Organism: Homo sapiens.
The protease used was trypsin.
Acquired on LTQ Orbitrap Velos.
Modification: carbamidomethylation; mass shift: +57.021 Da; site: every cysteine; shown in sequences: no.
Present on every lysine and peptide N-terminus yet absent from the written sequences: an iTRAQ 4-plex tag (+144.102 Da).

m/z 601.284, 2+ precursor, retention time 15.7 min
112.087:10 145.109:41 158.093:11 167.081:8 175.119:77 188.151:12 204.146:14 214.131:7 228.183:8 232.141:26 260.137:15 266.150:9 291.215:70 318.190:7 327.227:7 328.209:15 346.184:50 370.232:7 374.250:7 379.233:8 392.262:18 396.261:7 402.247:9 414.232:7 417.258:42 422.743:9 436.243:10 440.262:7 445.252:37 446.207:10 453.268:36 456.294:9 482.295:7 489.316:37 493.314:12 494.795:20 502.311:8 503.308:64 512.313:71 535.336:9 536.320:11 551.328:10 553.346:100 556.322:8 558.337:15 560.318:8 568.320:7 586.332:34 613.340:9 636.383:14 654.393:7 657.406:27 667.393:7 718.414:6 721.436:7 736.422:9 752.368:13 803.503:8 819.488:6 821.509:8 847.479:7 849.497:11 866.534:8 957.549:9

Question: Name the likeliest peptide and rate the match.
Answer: S(+79.97)RT(+79.97)PPAIR
P(correct): 0.99

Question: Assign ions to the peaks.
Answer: 553.35 [y5+] | 175.12 [y1+] | 145.11 [whole tag] | 636.38 [y6-H3PO4+] | 536.32 [y5-NH3+] | 158.09 [y1-NH3+] | 112.09 [immonium R-NH3] | 456.29 [y4+] | 370.23 [b2-H3PO4+]

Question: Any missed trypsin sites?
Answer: No cut occurred after R2, so the count is 1.

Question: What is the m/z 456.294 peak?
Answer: The peak at m/z 456.294 belongs to y4+, i.e. the last 4 residues (PAIR), charge 1+.